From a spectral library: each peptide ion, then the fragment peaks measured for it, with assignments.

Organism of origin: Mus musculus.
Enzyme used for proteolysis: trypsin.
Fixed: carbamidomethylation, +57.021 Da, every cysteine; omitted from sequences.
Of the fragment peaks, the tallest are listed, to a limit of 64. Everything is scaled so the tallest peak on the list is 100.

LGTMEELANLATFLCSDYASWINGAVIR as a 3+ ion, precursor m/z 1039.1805
120.081	70	imm F
129.102	13	?
133.043	19	imm C(cam)
136.076	54	imm Y
138.055	35	?
147.113	22	?
159.092	39	imm W
168.065	16	?
175.119	39	y1
183.149	12	?
185.128	15	int LA
204.087	29	?
228.134	13	int NL
254.149	22	b3-H2O
274.120	18	int LC
288.203	19	y2
302.120	20	?
311.207	14	?
346.176	13	?
361.207	14	?
363.095	24	int CSD
387.272	20	y3
476.181	13	int LCSD
515.330	25	y5
532.243	19	b5
581.291	25	?
627.813	20	?
629.377	58	y6
645.323	13	?
686.349	20	?
687.340	13	?
695.346	15	?
728.361	20	?
730.870	12	?
742.458	68	y7
818.452	15	?
845.407	13	b8
882.447	28	?
883.460	34	?
914.438	29	?
928.541	49	y8
929.532	16	?
959.460	18	b9
1015.568	100	y9
1017.545	17	?
1027.514	12	?
1028.555	13	?
1072.537	26	b10
1086.604	45	y10
1114.548	14	?
1115.554	16	?
1143.597	14	?
1226.619	17	b12-H2O
1228.627	29	?
1229.615	14	?
1230.597	13	?
1231.636	14	?
1240.681	20	?
1244.606	14	b12
1249.658	22	y11
1341.681	18	?
1451.719	22	y13
1454.755	18	?
1611.766	15	y14
Probability: 98%

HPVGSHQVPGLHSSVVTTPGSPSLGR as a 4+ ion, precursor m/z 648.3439
101.072	7	imm Q
110.071	39	imm H
120.081	12	?
129.102	15	?
136.075	10	?
147.113	7	?
155.081	13	int PG
175.119	10	y1
185.092	8	int SP
185.165	18	?
213.160	11	?
219.149	5	?
235.119	20	b2
242.113	10	int PGS
247.144	10	?
265.157	7	y5^2
299.668	11	y6-H2O^2
316.177	6	b3-H2O
316.667	6	?
363.177	5	b7-H2O^2
372.182	41	b7^2
385.711	46	y8^2
421.716	19	b8^2
432.259	5	y4
445.231	5	b13^3
468.237	18	?
474.239	13	b14^3
497.934	8	?
501.262	13	?
507.263	7	b15^3
529.310	37	y5
567.968	7	?
615.302	10	b6
616.344	14	y6
623.303	10	?
623.829	7	b12^2
624.322	8	?
673.362	31	y7
678.362	7	?
692.849	8	?
694.341	6	?
701.850	12	b14-H2O^2
705.377	6	?
710.856	6	b14^2
742.382	8	?
751.386	14	b15-H2O^2
752.400	8	y8-H2O
756.820	8	?
760.394	12	b15^2
770.414	100	y8
777.426	7	?
800.920	7	b16-H2O^2
809.924	7	b16^2
810.430	9	b16^2 M+1
823.383	9	?
824.409	8	b8-H2O
842.432	20	b8
851.441	10	b17-H2O^2
860.463	10	b17^2
871.465	8	y9
952.415	9	?
972.510	17	y10
1071.588	6	y11
1083.462	16	?
Probability: 99%

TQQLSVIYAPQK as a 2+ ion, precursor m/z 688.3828
100.076	7	?
101.071	30	imm Q
102.055	8	?
110.072	20	?
119.082	41	?
120.081	23	?
127.087	7	?
129.102	48	y1-H2O
130.086	12	y1-NH3
136.076	26	imm Y
145.097	10	?
147.113	23	y1
155.081	14	?
169.097	8	int AP
173.092	13	?
173.128	10	int LS-CO
175.119	22	?
185.165	11	?
186.123	7	?
195.076	23	?
197.128	7	?
199.181	9	?
201.123	8	int LS
204.134	21	?
212.103	12	b2-H2O
214.154	7	int QL-CO
215.139	8	?
219.150	6	?
226.119	27	int PQ
230.113	62	b2
242.149	9	int QL
244.164	6	?
247.141	7	?
254.150	25	?
258.144	6	y2-NH3
315.165	9	?
333.178	6	?
341.146	12	b3-NH3
354.213	6	y3-H2O
358.172	34	b3
372.224	100	y3
404.214	11	?
411.224	6	?
443.262	30	y4
471.256	6	b4
564.824	6	y10-H2O^2
606.325	29	y5
666.853	7	?
679.353	8	?
692.365	9	?
719.411	25	y6
774.891	17	?
778.384	8	?
818.479	15	y7
839.406	21	?
895.953	28	?
897.951	9	?
905.508	42	y8
945.483	11	?
1018.596	21	y9
1019.612	6	?
1082.539	7	?
1129.630	11	y10-NH3
1146.650	24	y10
Probability: 99%

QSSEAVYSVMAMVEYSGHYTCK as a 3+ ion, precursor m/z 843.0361
101.071	34	a1
102.055	19	imm E
104.053	64	imm M
110.071	42	imm H
120.081	50	?
126.054	14	?
127.086	15	?
129.102	42	y1-H2O
130.085	18	y1-NH3
136.076	94	imm Y
147.113	36	y1
159.090	18	?
171.077	28	?
175.119	30	?
187.106	18	int SV
188.102	20	a2
199.071	46	b2-NH3
203.083	17	int MA
203.120	14	int VM-CO
216.098	39	b2
217.081	33	int SE
231.114	15	int VM
288.118	49	int SEA
307.144	29	y2
332.160	39	?
350.165	15	?
371.173	19	?
375.148	15	int SSEA
379.123	20	?
389.181	17	?
397.134	28	?
408.190	30	y3
415.144	48	b4-NH3
450.159	16	?
467.219	22	?
468.167	23	?
486.182	66	b5-NH3
571.251	38	y4
584.266	20	b6-H2O
585.256	20	b6-NH3
708.307	19	y5
723.310	18	y12^2
747.326	15	b7-H2O
765.335	41	b7
788.827	15	y13^2
816.352	16	?
829.342	18	?
834.368	32	b8-H2O
850.367	17	?
852.363	61	b8
915.415	14	?
933.430	30	b9-H2O
945.523	19	?
963.413	21	y16^2
978.431	25	?
1015.427	74	y8
1064.465	18	b10-H2O
1126.458	21	y9-H2O
1135.504	28	b11-H2O
1144.472	100	y9
1243.540	70	y10
1374.580	54	y11
1445.616	50	y12
1576.655	32	y13
Probability: 99%

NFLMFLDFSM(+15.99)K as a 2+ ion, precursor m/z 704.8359
104.053	3	imm M
110.072	3	?
120.081	51	imm F
129.102	9	y1-H2O
130.065	11	?
130.086	4	y1-NH3
136.076	24	?
143.118	2	?
147.113	7	y1
159.091	8	?
169.133	6	?
171.112	4	?
172.075	2	?
175.087	10	?
175.118	5	?
201.123	4	int LD-CO
207.113	4	int FS-CO
217.098	17	int FS-H2O
217.135	5	int LM-CO
229.118	3	int LD
230.149	4	y2-CH4SO
233.165	7	int FL-CO
234.123	100	a2
235.107	4	int FS
245.092	5	b2-NH3
245.131	5	int LM
251.121	3	int MF-CO
261.158	6	int FL
262.118	56	b2
279.116	4	int MF
294.148	9	y2
302.122	3	?
316.165	11	?
317.181	10	y3-CH4SO
347.208	3	a3
357.192	10	b3-H2O
358.176	9	b3-NH3
375.202	67	b3
376.195	7	?
380.160	8	?
381.179	17	y3
392.201	4	int FLM
398.173	3	?
464.251	13	y4-CH4SO
506.245	3	b4
507.228	4	int MFLD
528.247	16	y4
569.375	11	?
579.276	14	y5-CH4SO
620.314	3	?
640.413	16	?
643.273	18	y5
692.360	13	y6-CH4SO
753.496	17	?
756.357	16	y6
839.428	30	y7-CH4SO
903.426	25	y7
934.453	3	?
939.579	15	?
970.469	36	y8-CH4SO
1010.615	8	?
1034.467	25	y8
1083.553	24	y9-CH4SO
1147.554	13	y9
Probability: 99%